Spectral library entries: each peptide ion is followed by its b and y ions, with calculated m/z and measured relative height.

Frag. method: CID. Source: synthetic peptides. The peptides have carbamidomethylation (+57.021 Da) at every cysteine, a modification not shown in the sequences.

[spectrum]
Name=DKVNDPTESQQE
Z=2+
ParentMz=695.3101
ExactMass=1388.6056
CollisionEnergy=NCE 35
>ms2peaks
244.129 36 b2
276.119 173 y2
335.164 1 b6++
343.198 63 b3
404.178 35 y3
450.209 7 b8++
457.241 183 b4
491.210 354 y4
557.754 61 b10++
572.267 999 b5
620.252 80 y5
621.784 909 b11++
637.797 19 y11++
669.320 64 b6
721.300 33 y6
770.368 166 b7
818.353 982 y7
899.411 826 b8
933.380 285 y8
986.443 149 b9
1047.422 120 y9
1114.501 357 b10
1146.491 144 y10
1242.560 46 b11
1274.586 1 y11

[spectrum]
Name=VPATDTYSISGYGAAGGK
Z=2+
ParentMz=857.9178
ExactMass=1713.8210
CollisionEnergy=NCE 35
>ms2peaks
261.156 40 y3
268.166 14 b3
332.193 66 y4
369.213 32 b4
403.230 31 y5
460.251 165 y6
484.240 121 b5
484.246 121 y11++
585.288 77 b6
623.315 104 y7
680.336 403 y8
724.339 12 y15++
748.351 159 b7
759.857 2 y16++
767.368 999 y9
808.384 970 y17++
835.383 90 b8
880.452 306 y10
948.467 165 b9
967.484 908 y11
1035.499 50 b10
1092.521 22 b11
1130.548 443 y12
1231.595 429 y13
1255.584 53 b12
1312.606 18 b13
1346.622 263 y14
1383.643 38 b14
1447.670 244 y15
1454.680 47 b15
1511.701 20 b16
1518.707 242 y16
1568.723 15 b17
1615.760 12 y17

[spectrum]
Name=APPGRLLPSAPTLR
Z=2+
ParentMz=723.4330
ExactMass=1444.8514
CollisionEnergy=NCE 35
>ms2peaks
266.150 9 b3
288.203 38 y2
323.171 10 b4
353.224 9 b7++
371.216 25 y7++
389.251 21 y3
445.266 52 b9++
479.272 192 b5
484.300 11 y9++
486.303 186 y4
529.311 30 b11++
557.341 84 y5
562.351 45 y10++
579.835 34 b12++
590.862 58 y11++
592.357 113 b6
636.377 46 b13++
639.388 385 y12++
644.373 95 y6
687.914 181 y13++
705.441 999 b7
741.425 728 y7
802.493 42 b8
854.509 321 y8
889.525 104 b9
960.562 444 b10
967.594 528 y9
1057.615 17 b11
1123.695 9 y10
1158.663 82 b12
1180.716 64 y11
1271.747 333 b13
1277.769 31 y12
1374.822 1 y13

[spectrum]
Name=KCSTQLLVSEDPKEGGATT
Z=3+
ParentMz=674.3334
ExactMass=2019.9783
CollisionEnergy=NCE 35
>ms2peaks
221.113 25 y2
239.110 1 b4++
289.133 4 b2
292.150 3 y3
303.139 3 b5++
332.169 29 y7++
349.172 3 y4
359.681 8 b6++
376.165 4 b3
380.695 37 y8++
406.193 7 y5
416.223 54 b7++
438.209 10 y9++
465.758 71 b8++
477.213 7 b4
502.730 12 y10++
509.273 51 b9++
535.236 14 y6
546.246 52 y11++
573.795 79 b10++
595.780 34 y12++
605.271 35 b5
631.308 206 b11++
652.322 46 y13++
663.331 999 y7
679.835 2 b12++
708.864 3 y14++
718.355 45 b6
743.882 21 b13++
760.384 146 y8
808.403 61 b14++
823.418 1 y16++
831.439 89 b7
836.914 20 b15++
865.425 48 b16++
875.411 95 y9
900.943 477 b17++
930.508 107 b8
951.467 338 b18++
1004.453 32 y10
1017.540 19 b9
1091.485 65 y11
1146.582 10 b10
1190.554 15 y12
1261.609 25 b11
1416.722 1 y14

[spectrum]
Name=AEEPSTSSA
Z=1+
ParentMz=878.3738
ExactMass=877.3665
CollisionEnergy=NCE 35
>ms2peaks
264.119 3 y3
330.130 27 b3
365.167 8 y4
427.182 7 b4
452.199 3 y5
514.214 50 b5
549.251 999 y6
615.262 174 b6
678.294 206 y7
702.294 395 b7
789.326 359 b8
807.337 2 y8

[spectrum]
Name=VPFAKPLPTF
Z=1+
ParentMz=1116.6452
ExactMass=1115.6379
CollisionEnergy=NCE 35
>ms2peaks
344.197 43 b3
364.187 129 y3
415.234 225 b4
477.271 15 y4
543.329 605 b5
574.324 220 y5
640.382 38 b6
702.419 166 y6
753.466 999 b7
773.456 274 y7
850.519 50 b8
920.524 164 y8
951.566 188 b9
1017.577 85 y9

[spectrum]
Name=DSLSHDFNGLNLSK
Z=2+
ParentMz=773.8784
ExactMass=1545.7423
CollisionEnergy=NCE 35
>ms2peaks
234.145 94 y2
316.150 25 b3
347.229 108 y3
373.214 1 y7++
401.672 6 b7++
403.182 53 b4
461.272 220 y4
487.204 27 b9++
504.261 31 y9++
540.241 169 b5
543.746 14 b10++
572.791 759 y10++
574.356 92 y5
600.768 48 b11++
616.307 818 y11++
631.377 273 y6
655.268 431 b6
657.310 123 b12++
672.849 316 y12++
700.826 44 b13++
716.365 999 y13++
745.420 365 y7
802.337 181 b7
892.489 697 y8
916.380 198 b8
973.401 127 b9
1007.516 959 y9
1086.485 337 b10
1144.575 453 y10
1200.528 227 b11
1231.607 273 y11
1313.612 289 b12
1344.691 8 y12
1400.644 101 b13

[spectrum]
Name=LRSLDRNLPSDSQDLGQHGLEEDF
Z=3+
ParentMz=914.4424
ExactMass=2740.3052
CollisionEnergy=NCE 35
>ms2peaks
270.192 2 b2
281.113 8 y2
293.171 2 b5++
357.224 9 b3
371.222 17 b6++
410.156 11 y3
423.685 2 y7++
428.243 17 b7++
484.785 71 b8++
516.225 3 y9++
533.312 10 b9++
539.198 7 y4
576.828 21 b10++
585.336 205 b5
630.281 19 y11++
634.341 611 b11++
652.282 19 y5
694.310 10 y12++
709.304 23 y6
741.887 82 b13++
795.339 6 y14++
799.400 999 b14++
846.363 205 y7
855.942 207 b15++
884.453 131 b16++
887.382 37 y16++
948.482 451 b17++
968.564 8 b8
974.421 8 y8
1000.945 14 y18++
1017.012 442 b18++
1031.443 102 y9
1045.522 82 b19++
1065.616 17 b9
1078.996 173 y19++
1102.064 114 b20++
1144.527 220 y10
1152.648 7 b10
1166.586 49 b21++
1193.051 1 y21++
1231.107 18 b22++
1236.567 47 y22++
1259.554 27 y11
1267.675 27 b11
1288.620 12 b23++
1387.612 7 y12
1474.645 171 y13
1589.671 1 y14
1597.793 6 b14
1676.703 1 y15
1773.756 18 y16
1886.840 2 y17

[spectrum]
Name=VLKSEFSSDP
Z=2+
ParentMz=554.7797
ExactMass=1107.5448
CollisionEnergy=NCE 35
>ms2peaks
213.160 94 b2
231.098 82 y2
279.168 4 b5++
318.130 18 y3
341.255 34 b3
396.219 6 b7++
405.162 83 y4
428.287 18 b4
497.248 581 b9++
505.245 32 y9++
557.329 2 b5
681.273 13 y6
704.398 187 b6
768.305 114 y7
791.430 78 b7
878.462 146 b8
896.400 391 y8
993.489 999 b9
1009.484 20 y9

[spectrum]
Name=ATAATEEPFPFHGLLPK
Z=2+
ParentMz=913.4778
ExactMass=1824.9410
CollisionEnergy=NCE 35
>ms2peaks
315.166 12 b4
357.250 42 y3
416.214 25 b5
470.334 18 y4
527.355 182 y5
528.305 61 y9++
545.257 29 b6
576.832 38 y10++
641.353 22 y11++
650.304 7 b12++
664.414 81 y6
674.299 72 b7
678.815 7 b13++
705.874 23 y12++
735.357 14 b14++
756.398 124 y13++
771.352 26 b8
791.899 59 b15++
791.917 59 y14++
811.482 27 y7
827.435 102 y15++
877.959 37 y16++
908.535 4 y8
918.420 8 b9
1015.473 5 b10
1055.604 44 y9
1152.656 999 y10
1162.542 24 b11
1281.699 212 y11
1299.600 92 b12
1356.622 19 b13
1410.742 96 y12
1469.706 64 b14
1511.789 55 y13
1582.790 266 b15
1582.826 266 y14
1653.864 4 y15
1679.843 5 b16

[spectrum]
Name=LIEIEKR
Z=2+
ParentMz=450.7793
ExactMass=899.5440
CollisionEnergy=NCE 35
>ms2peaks
175.119 61 y1
227.175 187 b2
273.174 6 y4++
303.214 351 y2
337.695 266 y5++
356.218 99 b3
363.723 2 b6++
394.237 253 y6++
432.257 134 y3
469.302 24 b4
545.341 253 y4
598.345 103 b5
674.383 999 y5
726.440 7 b6
787.467 40 y6

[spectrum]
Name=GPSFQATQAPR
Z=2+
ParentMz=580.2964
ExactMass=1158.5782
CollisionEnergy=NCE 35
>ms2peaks
175.119 36 y1
242.114 75 b3
272.172 460 y2
286.661 8 y5++
322.180 1 y6++
343.209 614 y3
386.209 21 y7++
389.182 83 b4
459.743 128 y8++
471.267 272 y4
503.259 34 y9++
517.241 175 b5
572.315 732 y5
588.278 76 b6
643.352 999 y6
689.325 59 b7
771.411 685 y7
817.384 214 b8
888.421 235 b9
918.479 222 y8
985.474 24 b10
1005.511 157 y9